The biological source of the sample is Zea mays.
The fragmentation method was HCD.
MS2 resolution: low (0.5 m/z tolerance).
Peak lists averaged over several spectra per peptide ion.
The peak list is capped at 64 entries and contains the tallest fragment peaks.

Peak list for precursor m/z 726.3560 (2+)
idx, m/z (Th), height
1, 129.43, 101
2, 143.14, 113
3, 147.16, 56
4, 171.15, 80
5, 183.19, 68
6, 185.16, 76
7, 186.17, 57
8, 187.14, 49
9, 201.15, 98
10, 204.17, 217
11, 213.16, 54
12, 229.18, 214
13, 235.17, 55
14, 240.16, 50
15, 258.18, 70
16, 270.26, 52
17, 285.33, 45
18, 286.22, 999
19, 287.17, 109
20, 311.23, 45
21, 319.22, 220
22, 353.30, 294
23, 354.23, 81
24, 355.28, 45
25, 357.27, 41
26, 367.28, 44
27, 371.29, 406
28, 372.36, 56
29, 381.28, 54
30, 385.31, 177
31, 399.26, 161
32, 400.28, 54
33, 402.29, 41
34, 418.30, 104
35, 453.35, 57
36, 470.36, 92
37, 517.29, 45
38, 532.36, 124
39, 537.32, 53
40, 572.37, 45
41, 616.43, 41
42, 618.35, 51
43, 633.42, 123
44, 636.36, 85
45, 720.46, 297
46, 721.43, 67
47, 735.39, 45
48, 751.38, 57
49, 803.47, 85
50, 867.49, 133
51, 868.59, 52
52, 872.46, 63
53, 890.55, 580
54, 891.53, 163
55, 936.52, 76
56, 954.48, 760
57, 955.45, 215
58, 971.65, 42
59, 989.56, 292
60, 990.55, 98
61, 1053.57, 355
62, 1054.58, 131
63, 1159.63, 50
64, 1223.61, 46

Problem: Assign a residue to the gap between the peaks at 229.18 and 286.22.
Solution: A gap of 57.04 fits glycine (G), residue mass 57.02.

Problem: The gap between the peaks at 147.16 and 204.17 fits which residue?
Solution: The match is glycine (G): gap 57.01, residue mass 57.02.

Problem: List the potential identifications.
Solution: LDGLVSM[Oxidation]STNVDGK
Certainty: 99%
Other possibilities: -

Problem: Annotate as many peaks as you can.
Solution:
ion	m/z
y1	147.16
a2	201.15
y2	204.17
b2	229.18
a3	258.18
b3	286.22
y3	319.22
a4	371.29
b4-H2O	381.28
b4	399.26
y4	418.30
a5	470.36
y5	532.36
y6-NH3	616.43
y6	633.42
y7	720.46
y7+i	721.43
y8	867.49
y8+i	868.59
y9-H2O	936.52
y9	954.48
y9+i	955.45
y10	1053.57
y10+i	1054.58
y12	1223.61

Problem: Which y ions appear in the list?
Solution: y1, y2, y3, y4, y5, y6, y7, y8, y9, y10 and y12.

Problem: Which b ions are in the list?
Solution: b2, b3 and b4.

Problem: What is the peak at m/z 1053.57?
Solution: It is y10 at m/z 1053.57: the last 10 residues (VSMSTNVDGK), charge 1+.